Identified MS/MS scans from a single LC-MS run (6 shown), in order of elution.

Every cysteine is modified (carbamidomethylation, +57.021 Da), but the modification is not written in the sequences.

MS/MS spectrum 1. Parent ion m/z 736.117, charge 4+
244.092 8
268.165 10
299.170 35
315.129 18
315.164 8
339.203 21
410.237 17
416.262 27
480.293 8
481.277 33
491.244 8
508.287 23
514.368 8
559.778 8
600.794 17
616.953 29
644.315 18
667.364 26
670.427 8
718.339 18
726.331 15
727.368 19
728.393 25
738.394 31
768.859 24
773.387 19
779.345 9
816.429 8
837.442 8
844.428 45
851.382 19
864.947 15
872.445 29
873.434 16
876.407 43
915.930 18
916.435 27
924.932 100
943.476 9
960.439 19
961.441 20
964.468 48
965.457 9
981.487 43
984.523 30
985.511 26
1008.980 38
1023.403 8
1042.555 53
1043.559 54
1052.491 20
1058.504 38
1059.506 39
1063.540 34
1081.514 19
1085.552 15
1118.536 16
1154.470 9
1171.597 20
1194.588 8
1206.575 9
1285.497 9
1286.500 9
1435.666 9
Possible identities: {"WAPLGAAAVSPAPSQTETSHHAQNDQLR picked at isotope +1": 0.99}
Peak assignments:
244.092 8 internal DQ
268.165 10 internal PLG
299.170 35 unassigned
315.129 18 unassigned
315.164 8 unassigned
339.203 21 internal APLG
410.237 17 internal PLGAA
416.262 27 y3
480.293 8 unassigned
481.277 33 internal PLGAAA
491.244 8 y8^2
508.287 23 unassigned
514.368 8 unassigned
559.778 8 y9^2
600.794 17 unassigned
616.953 29 y16^3
644.315 18 unassigned
667.364 26 b7
670.427 8 unassigned
718.339 18 y12^2
726.331 15 unassigned
727.368 19 unassigned
728.393 25 unassigned
738.394 31 b8
768.859 24 y13^2
773.387 19 y6
779.345 9 unassigned
816.429 8 unassigned
837.442 8 unassigned
844.428 45 y7
851.382 19 unassigned
864.947 15 unassigned
872.445 29 unassigned
873.434 16 unassigned
876.407 43 y15^2
915.930 18 y16-18^2
916.435 27 y16-18^2 13C
924.932 100 y16^2
943.476 9 unassigned
960.439 19 y17^2
961.441 20 unassigned
964.468 48 y8-17
965.457 9 unassigned
981.487 43 y8
984.523 30 unassigned
985.511 26 unassigned
1008.980 38 y18^2
1023.403 8 unassigned
1042.555 53 unassigned
1043.559 54 unassigned
1052.491 20 y19^2
1058.504 38 unassigned
1059.506 39 unassigned
1063.540 34 unassigned
1081.514 19 unassigned
1085.552 15 unassigned
1118.536 16 y9
1154.470 9 unassigned
1171.597 20 unassigned
1194.588 8 unassigned
1206.575 9 unassigned
1285.497 9 unassigned
1286.500 9 unassigned
1435.666 9 y12

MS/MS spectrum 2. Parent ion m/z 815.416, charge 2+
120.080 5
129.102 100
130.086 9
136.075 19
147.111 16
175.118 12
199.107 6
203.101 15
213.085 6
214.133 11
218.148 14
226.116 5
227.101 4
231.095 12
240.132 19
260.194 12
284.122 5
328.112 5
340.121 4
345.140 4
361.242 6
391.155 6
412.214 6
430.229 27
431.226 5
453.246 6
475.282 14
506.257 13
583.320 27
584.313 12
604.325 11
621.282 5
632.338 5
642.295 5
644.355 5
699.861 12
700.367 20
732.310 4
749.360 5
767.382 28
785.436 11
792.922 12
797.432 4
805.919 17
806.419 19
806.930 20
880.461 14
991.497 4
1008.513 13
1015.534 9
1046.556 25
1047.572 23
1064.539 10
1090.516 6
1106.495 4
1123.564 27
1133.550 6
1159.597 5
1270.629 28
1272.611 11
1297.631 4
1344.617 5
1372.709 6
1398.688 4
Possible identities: {"TEKFDQIYENTLK picked at isotope +1": 0.99}
Peak assignments:
120.080 5 imm(F)
129.102 100 y1-18
130.086 9 y1-17
136.075 19 imm(Y)
147.111 16 y1
175.118 12 unassigned
199.107 6 unassigned
203.101 15 a2
213.085 6 b2-18
214.133 11 unassigned
218.148 14 unassigned
226.116 5 unassigned
227.101 4 unassigned
231.095 12 b2
240.132 19 unassigned
260.194 12 y2
284.122 5 unassigned
328.112 5 unassigned
340.121 4 unassigned
345.140 4 internal ENT
361.242 6 y3
391.155 6 internal FDQ
412.214 6 unassigned
430.229 27 unassigned
431.226 5 unassigned
453.246 6 unassigned
475.282 14 y4
506.257 13 b4
583.320 27 unassigned
584.313 12 unassigned
604.325 11 y5
621.282 5 b5
632.338 5 unassigned
642.295 5 unassigned
644.355 5 unassigned
699.861 12 y11^2
700.367 20 y11^2 13C
732.310 4 b6-17
749.360 5 unassigned
767.382 28 y6
785.436 11 unassigned
792.922 12 unassigned
797.432 4 unassigned
805.919 17 unassigned
806.419 19 unassigned
806.930 20 unassigned
880.461 14 y7
991.497 4 y8-17
1008.513 13 unassigned
1015.534 9 unassigned
1046.556 25 unassigned
1047.572 23 unassigned
1064.539 10 unassigned
1090.516 6 unassigned
1106.495 4 unassigned
1123.564 27 y9
1133.550 6 unassigned
1159.597 5 unassigned
1270.629 28 y10
1272.611 11 unassigned
1297.631 4 unassigned
1344.617 5 unassigned
1372.709 6 unassigned
1398.688 4 unassigned

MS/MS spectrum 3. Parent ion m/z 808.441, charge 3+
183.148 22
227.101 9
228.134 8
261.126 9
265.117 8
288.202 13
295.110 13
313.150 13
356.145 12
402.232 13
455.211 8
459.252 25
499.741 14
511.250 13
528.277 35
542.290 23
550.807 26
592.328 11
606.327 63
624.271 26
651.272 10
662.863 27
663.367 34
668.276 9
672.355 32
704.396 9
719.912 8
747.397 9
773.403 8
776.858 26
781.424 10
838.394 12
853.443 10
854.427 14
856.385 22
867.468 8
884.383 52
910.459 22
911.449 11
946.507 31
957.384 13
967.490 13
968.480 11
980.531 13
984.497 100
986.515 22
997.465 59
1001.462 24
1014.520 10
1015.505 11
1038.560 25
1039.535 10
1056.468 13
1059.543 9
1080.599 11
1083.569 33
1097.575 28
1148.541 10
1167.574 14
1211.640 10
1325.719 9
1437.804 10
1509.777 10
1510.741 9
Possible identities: {"KGIEYLIEHQLLPNTPEEVAK picked at isotope +2": 0.90}
Peak assignments:
183.148 22 unassigned
227.101 9 unassigned
228.134 8 unassigned
261.126 9 unassigned
265.117 8 unassigned
288.202 13 unassigned
295.110 13 unassigned
313.150 13 internal PNT
356.145 12 internal PEE
402.232 13 unassigned
455.211 8 internal PEEV
459.252 25 unassigned
499.741 14 unassigned
511.250 13 unassigned
528.277 35 unassigned
542.290 23 b9^2
550.807 26 unassigned
592.328 11 unassigned
606.327 63 b10^2
624.271 26 unassigned
651.272 10 unassigned
662.863 27 b11^2
663.367 34 b11^2 13C
668.276 9 unassigned
672.355 32 y6
704.396 9 b6
719.912 8 unassigned
747.397 9 unassigned
773.403 8 y7
776.858 26 unassigned
781.424 10 unassigned
838.394 12 unassigned
853.443 10 unassigned
854.427 14 unassigned
856.385 22 unassigned
867.468 8 unassigned
884.383 52 unassigned
910.459 22 unassigned
911.449 11 unassigned
946.507 31 b8
957.384 13 unassigned
967.490 13 unassigned
968.480 11 unassigned
980.531 13 unassigned
984.497 100 y9
986.515 22 unassigned
997.465 59 unassigned
1001.462 24 unassigned
1014.520 10 unassigned
1015.505 11 unassigned
1038.560 25 unassigned
1039.535 10 unassigned
1056.468 13 unassigned
1059.543 9 unassigned
1080.599 11 unassigned
1083.569 33 b9
1097.575 28 y10
1148.541 10 unassigned
1167.574 14 unassigned
1211.640 10 b10
1325.719 9 unassigned
1437.804 10 b12
1509.777 10 unassigned
1510.741 9 unassigned

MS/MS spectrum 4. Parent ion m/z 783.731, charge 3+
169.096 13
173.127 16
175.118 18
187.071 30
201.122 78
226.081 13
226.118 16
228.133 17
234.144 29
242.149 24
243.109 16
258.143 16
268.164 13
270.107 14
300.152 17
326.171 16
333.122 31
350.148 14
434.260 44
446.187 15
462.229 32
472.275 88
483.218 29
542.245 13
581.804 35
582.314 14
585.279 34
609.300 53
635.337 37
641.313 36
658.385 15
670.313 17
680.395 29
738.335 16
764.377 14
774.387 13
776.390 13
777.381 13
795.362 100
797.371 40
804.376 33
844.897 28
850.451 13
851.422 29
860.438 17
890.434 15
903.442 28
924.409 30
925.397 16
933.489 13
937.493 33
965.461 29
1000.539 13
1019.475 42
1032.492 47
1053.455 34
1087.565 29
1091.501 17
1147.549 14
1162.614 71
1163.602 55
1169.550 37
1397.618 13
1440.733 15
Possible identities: {"DALQNQLNSTTPQQEFVSLSK picked at isotope +1": 0.85}
Peak assignments:
169.096 13 unassigned
173.127 16 unassigned
175.118 18 unassigned
187.071 30 b2
201.122 78 unassigned
226.081 13 unassigned
226.118 16 unassigned
228.133 17 unassigned
234.144 29 y2
242.149 24 unassigned
243.109 16 unassigned
258.143 16 unassigned
268.164 13 unassigned
270.107 14 unassigned
300.152 17 b3
326.171 16 unassigned
333.122 31 unassigned
350.148 14 unassigned
434.260 44 y4
446.187 15 unassigned
462.229 32 unassigned
472.275 88 unassigned
483.218 29 internal PQQE
542.245 13 unassigned
581.804 35 y10^2
582.314 14 unassigned
585.279 34 unassigned
609.300 53 unassigned
635.337 37 unassigned
641.313 36 unassigned
658.385 15 unassigned
670.313 17 b6
680.395 29 y6
738.335 16 unassigned
764.377 14 unassigned
774.387 13 y14-18^2
776.390 13 unassigned
777.381 13 prec-18^3
795.362 100 unassigned
797.371 40 unassigned
804.376 33 unassigned
844.897 28 unassigned
850.451 13 unassigned
851.422 29 unassigned
860.438 17 unassigned
890.434 15 unassigned
903.442 28 unassigned
924.409 30 unassigned
925.397 16 unassigned
933.489 13 unassigned
937.493 33 y8
965.461 29 unassigned
1000.539 13 unassigned
1019.475 42 unassigned
1032.492 47 unassigned
1053.455 34 unassigned
1087.565 29 unassigned
1091.501 17 unassigned
1147.549 14 unassigned
1162.614 71 y10
1163.602 55 unassigned
1169.550 37 b11-17
1397.618 13 unassigned
1440.733 15 unassigned

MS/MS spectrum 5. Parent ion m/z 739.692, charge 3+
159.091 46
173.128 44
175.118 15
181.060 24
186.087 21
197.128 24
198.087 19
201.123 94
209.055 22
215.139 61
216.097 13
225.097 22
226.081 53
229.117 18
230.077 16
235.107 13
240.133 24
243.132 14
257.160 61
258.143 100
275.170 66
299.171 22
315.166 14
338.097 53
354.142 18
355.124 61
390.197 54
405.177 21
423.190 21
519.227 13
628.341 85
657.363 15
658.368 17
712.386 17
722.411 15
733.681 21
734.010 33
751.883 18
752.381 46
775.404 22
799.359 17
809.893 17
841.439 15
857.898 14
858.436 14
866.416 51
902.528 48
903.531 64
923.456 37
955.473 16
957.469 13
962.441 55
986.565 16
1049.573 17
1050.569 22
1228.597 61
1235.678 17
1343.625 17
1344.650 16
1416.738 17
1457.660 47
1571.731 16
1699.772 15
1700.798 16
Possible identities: {"QNELNDSWNELRDLVDQK picked at isotope +1": 0.90}
Peak assignments:
159.091 46 imm(W)
173.128 44 unassigned
175.118 15 unassigned
181.060 24 unassigned
186.087 21 unassigned
197.128 24 unassigned
198.087 19 unassigned
201.123 94 unassigned
209.055 22 unassigned
215.139 61 unassigned
216.097 13 unassigned
225.097 22 b2-18
226.081 53 b2-17
229.117 18 unassigned
230.077 16 unassigned
235.107 13 unassigned
240.133 24 unassigned
243.132 14 unassigned
257.160 61 y2-18
258.143 100 y2-17
275.170 66 y2
299.171 22 unassigned
315.166 14 unassigned
338.097 53 unassigned
354.142 18 b3-18
355.124 61 b3-17
390.197 54 y3
405.177 21 unassigned
423.190 21 unassigned
519.227 13 unassigned
628.341 85 unassigned
657.363 15 unassigned
658.368 17 unassigned
712.386 17 unassigned
722.411 15 unassigned
733.681 21 prec-17^3
734.010 33 prec-17^3 13C
751.883 18 y12^2
752.381 46 y12^2 13C
775.404 22 unassigned
799.359 17 unassigned
809.893 17 unassigned
841.439 15 unassigned
857.898 14 y14-17^2
858.436 14 unassigned
866.416 51 y14^2
902.528 48 unassigned
903.531 64 unassigned
923.456 37 unassigned
955.473 16 unassigned
957.469 13 unassigned
962.441 55 b16-18^2
986.565 16 y8
1049.573 17 unassigned
1050.569 22 unassigned
1228.597 61 unassigned
1235.678 17 unassigned
1343.625 17 unassigned
1344.650 16 unassigned
1416.738 17 unassigned
1457.660 47 unassigned
1571.731 16 unassigned
1699.772 15 unassigned
1700.798 16 unassigned

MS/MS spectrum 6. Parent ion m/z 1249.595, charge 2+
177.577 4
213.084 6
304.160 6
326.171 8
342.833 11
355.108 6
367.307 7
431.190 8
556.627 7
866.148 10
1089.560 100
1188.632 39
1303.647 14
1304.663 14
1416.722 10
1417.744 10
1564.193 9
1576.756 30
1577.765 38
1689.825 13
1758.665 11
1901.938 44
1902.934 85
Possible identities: {"VFDSM[+15.9949]PDICLDVPNAYNLLER picked at isotope +1": 0.90}
Peak assignments:
177.577 4 unassigned
213.084 6 internal PD
304.160 6 y2
326.171 8 internal PDI
342.833 11 unassigned
355.108 6 unassigned
367.307 7 unassigned
431.190 8 b4-18
556.627 7 unassigned
866.148 10 unassigned
1089.560 100 y9
1188.632 39 y10
1303.647 14 y11
1304.663 14 unassigned
1416.722 10 y12
1417.744 10 unassigned
1564.193 9 unassigned
1576.756 30 y13
1577.765 38 y13 13C
1689.825 13 y14
1758.665 11 unassigned
1901.938 44 y16
1902.934 85 y16 13C

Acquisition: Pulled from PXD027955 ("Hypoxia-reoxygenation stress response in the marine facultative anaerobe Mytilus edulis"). Taxonomy: Mytilus edulis. The study tests how isolated mitochondria of the blue mussel respond to acute hypoxia-reoxygenation stress (10 min anoxia then 15 min reoxygenation) compared with normoxic controls. Enriched mitochondrial phosphoproteins were analysed by label-free LC-MS/MS in five biological replicates per condition. Sample details: material: digestive gland mitochondria; extract: phosphoprotein enrichment; treatment: hypoxia-reoxygenation (10 min anoxia, 15 min reoxygenation). The enzyme used for digestion was trypsin. The peptides were measured on Q Exactive.